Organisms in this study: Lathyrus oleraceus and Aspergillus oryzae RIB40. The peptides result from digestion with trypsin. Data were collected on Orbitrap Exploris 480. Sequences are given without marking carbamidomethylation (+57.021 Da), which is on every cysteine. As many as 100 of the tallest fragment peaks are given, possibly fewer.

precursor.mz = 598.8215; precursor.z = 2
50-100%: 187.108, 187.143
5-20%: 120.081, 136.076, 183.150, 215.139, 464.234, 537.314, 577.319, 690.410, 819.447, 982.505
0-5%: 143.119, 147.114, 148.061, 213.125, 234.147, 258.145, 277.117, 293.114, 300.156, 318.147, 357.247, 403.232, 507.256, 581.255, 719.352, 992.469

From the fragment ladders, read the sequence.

The precursor ion at m/z 598.8215 carries charge 2+, so its neutral mass is 1195.628 Da.

Take water plus a proton (19.018) as the start and read the y series from the C-terminus:
y1 147.114: +128.096 = K
y2 234.147: +87.033 = S
y4 464.234: +230.087 = possibly E + T (order not shown)
y5 577.319: +113.085 = L/I
y6 690.410: +113.091 = L/I
y7 819.447: +129.037 = E
y8 982.505: +163.058 = Y
Gap between the last y ion and the whole peptide (MH+): 214.13 = possibly L/I + T (order not shown)

Sequence with mass gaps: <214.13>YELL<230.087>SK. L = Leu or Ile.

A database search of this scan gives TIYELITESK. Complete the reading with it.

TI accounts for the 214.13 gap (calc. 214.132).
TE accounts for the 230.087 gap (calc. 230.090).
The whole peptide comes to 1195.634 Da, against 1195.628 measured.

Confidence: 99%
Peaks accounted for: 136.076 Y immonium, 147.114 y1, 187.143 a2, 215.139 b2, 234.147 y2, 293.114 int(YE), 464.234 y4, 577.319 y5, 690.410 y6, 819.447 y7, 982.505 y8